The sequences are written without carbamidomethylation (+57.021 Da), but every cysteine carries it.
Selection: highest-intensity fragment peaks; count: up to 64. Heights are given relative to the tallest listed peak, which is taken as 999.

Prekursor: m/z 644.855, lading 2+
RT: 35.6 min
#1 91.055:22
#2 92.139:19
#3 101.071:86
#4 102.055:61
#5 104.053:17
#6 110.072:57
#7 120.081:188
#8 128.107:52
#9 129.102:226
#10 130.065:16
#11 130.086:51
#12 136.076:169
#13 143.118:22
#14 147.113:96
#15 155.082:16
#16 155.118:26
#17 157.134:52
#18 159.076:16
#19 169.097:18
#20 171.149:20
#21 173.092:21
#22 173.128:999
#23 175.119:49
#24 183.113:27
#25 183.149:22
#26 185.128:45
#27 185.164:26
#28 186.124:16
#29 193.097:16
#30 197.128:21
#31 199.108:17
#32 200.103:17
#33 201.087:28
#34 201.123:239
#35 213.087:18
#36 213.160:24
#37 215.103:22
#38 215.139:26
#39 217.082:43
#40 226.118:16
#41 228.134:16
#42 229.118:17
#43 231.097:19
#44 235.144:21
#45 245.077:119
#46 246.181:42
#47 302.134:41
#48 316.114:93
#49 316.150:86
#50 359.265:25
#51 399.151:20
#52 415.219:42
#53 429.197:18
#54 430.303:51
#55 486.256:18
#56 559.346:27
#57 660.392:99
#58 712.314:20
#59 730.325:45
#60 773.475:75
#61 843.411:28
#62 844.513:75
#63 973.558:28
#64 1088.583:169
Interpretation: TVDEAITEALVK
P(correct): 99%
Mods: none; Elemental formula: C56H97N13O21; Explained intensity: 74%; Bond coverage: 10 of 11; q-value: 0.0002; Taxon: Roseburia intestinalis; Measured neutral mass: 1287.695 Da; Order not shown by the fragments: T1-V2
Fragment assignments: imm(E) = 102.055; y1-H2O = 129.102; y1-NH3 = 130.086; y1 = 147.113; internal AI-CO = 157.134; internal EA-CO = 173.092; a2 = 173.128; b2-H2O = 183.113; internal AI = 185.128; internal LV-CO = 185.164; internal IT-H2O = 197.128; internal EA = 201.087; b2 = 201.123; internal TE-H2O = 213.087; internal LV = 213.160; internal VD = 215.103; internal IT = 215.139; internal DE-CO = 217.082; internal TE = 231.097; internal DE = 245.077; y2 = 246.181; internal TEA = 302.134; internal DEA = 316.114; b3 = 316.150; y3 = 359.265; internal EAIT = 415.219; internal DEAI = 429.197; y4 = 430.303; y5 = 559.346; y6 = 660.392; y7 = 773.475; y8 = 844.513; y9 = 973.558; y10 = 1088.583

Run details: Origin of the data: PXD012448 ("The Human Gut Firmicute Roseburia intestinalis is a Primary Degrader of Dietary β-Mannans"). The sample originates from Roseburia intestinalis L1-82. Sample details: strain: L1-82; genome: PRJNA30005; medium: YCFA with 0.5% acetylated galactoglucomannan; time: mid-exponential phase. Peptides were produced with trypsin as the protease. Instrument = Q Exactive; fragmentation = HCD.